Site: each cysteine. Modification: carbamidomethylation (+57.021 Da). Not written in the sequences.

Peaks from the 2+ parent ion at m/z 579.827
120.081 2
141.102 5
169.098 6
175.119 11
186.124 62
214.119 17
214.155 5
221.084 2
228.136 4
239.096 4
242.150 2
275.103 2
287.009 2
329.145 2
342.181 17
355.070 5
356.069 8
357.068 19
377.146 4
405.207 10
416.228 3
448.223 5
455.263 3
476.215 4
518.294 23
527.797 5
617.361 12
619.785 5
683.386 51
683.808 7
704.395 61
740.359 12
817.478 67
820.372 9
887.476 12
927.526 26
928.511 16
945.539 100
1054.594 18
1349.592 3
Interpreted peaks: 175.119: y1+, 186.124: a2+, 214.119: b2+, 214.155: internal QL-CO, 228.136: internal VQ, 242.150: internal QL, 342.181: b3+, 405.207: y3+, 455.263: b4+, 518.294: y4+, 617.361: y5+, 704.395: y6+, 817.478: y7+, 927.526: y8-H2O+, 928.511: y8-NH3+, 945.539: y8+
Hits:
  NVQLSVLTER	0.99
PTMs: none
Taxon: Trichoplusia ni
Precursor neutral mass: 1157.639 Da

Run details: Organisms in this study: Spodoptera frugiperda and Trichoplusia ni. The sample: strain: High Five; material: cells; extract: tryptic peptides, high pH reversed-phase prefractionated; method: MaxQuant Andromeda peak list, HCD FTMS. The protein sample was treated with trypsin for digestion. Charge deconvolution was applied to those fragments whose charge was readable.